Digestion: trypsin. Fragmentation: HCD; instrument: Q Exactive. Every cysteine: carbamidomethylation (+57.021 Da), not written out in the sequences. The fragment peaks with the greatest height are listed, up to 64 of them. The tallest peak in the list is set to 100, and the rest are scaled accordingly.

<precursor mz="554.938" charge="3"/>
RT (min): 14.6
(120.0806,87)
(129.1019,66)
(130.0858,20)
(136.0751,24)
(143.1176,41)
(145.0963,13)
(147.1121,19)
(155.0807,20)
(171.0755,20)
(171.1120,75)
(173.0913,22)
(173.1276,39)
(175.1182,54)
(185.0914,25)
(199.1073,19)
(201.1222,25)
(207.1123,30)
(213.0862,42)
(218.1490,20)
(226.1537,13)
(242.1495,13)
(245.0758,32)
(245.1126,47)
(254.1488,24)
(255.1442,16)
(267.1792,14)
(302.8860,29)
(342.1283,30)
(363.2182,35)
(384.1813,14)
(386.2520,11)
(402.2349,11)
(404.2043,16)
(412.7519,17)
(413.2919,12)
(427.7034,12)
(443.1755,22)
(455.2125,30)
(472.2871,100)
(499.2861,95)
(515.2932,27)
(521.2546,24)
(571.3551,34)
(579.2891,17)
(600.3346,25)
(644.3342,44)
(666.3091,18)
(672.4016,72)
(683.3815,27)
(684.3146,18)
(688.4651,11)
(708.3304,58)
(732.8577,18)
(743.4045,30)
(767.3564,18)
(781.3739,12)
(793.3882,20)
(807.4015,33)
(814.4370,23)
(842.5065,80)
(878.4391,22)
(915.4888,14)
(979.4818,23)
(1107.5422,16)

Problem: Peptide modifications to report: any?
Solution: Yes, modified as follows: oxidation on M12.

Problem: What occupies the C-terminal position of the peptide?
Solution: Arginine, R.

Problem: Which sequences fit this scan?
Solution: TPDELQTAVEEM[+15.9949]KR
Conf.: secure, 99%
Next best: none

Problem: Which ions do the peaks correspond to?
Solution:
171.1120  a2
708.3304  y5
175.1182  y1
644.3342  y5-CH4SO
807.4015  y6
743.4045  y6-CH4SO
342.1283  internal-PDE
455.2125  internal-PDEL
515.2932  y4-CH4SO
521.2546  y13^3
814.4370  y7-CH4SO
979.4818  y8
443.1755  b4
878.4391  y7
199.1073  b2
767.3564  b7-H2O
666.3091  b6-H2O
732.8577  y12^2
684.3146  b6
579.2891  y4
404.2043  y6^2
1107.5422  y9
915.4888  y8-CH4SO
781.3739  y13^2
386.2520  y3-CH4SO